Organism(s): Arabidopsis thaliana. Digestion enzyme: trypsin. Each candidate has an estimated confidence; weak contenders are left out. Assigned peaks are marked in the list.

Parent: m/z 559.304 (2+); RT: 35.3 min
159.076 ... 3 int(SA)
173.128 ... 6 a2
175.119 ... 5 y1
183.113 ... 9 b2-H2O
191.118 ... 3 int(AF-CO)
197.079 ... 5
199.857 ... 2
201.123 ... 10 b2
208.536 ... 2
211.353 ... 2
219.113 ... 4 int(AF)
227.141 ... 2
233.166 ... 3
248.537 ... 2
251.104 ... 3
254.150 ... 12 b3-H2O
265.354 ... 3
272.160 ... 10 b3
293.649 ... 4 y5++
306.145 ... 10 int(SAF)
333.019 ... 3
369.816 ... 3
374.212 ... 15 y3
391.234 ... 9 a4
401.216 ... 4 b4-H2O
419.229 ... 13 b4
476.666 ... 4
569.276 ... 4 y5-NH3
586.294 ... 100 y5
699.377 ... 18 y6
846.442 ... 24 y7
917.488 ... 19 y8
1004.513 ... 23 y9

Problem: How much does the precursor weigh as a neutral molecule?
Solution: With 1.00728 as the proton mass, (m/z − 1.00728) × 2 = 1116.593 Da.

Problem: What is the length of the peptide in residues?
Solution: It contains 10 residues.

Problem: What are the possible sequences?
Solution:
1. ISAFIPDQAR, 0.99

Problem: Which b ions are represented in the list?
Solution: b2, b3 and b4.